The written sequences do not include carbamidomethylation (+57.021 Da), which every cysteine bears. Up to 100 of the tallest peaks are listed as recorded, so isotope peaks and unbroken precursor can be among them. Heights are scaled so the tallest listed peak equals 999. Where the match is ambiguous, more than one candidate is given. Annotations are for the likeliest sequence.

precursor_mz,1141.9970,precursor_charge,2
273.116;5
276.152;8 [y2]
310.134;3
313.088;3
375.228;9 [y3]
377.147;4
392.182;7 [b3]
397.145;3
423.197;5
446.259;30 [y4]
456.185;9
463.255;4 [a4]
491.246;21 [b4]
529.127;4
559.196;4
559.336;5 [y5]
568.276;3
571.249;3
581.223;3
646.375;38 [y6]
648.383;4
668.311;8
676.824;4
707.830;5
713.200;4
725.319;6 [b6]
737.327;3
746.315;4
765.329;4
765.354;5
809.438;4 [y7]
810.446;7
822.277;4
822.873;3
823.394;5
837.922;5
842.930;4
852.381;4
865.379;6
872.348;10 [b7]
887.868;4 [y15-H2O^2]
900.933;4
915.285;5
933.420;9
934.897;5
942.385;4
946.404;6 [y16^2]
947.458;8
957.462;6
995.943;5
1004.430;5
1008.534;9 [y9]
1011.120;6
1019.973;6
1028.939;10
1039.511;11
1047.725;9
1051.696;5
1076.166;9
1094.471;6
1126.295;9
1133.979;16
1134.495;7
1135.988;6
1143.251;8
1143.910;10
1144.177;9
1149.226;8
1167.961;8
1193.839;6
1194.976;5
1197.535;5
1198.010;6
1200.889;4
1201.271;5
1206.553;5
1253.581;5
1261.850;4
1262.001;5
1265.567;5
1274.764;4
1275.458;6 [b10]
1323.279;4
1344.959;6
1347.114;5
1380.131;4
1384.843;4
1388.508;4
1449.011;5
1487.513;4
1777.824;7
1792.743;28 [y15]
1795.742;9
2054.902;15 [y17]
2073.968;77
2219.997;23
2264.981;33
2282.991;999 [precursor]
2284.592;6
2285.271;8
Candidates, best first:
- LDYVSM[+15.9949]M[+15.9949]CNEQAYSIAVEK (weak)
Precursor neutral mass: 2281.979 Da

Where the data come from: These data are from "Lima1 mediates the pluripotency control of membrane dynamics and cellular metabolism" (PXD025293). The sample analysed here came from Mus musculus. Cleaved with trypsin. The measurements were made on timsTOF Pro. Peaks come from MaxQuant's processed lists, in which most multiply charged fragments are given as 1+.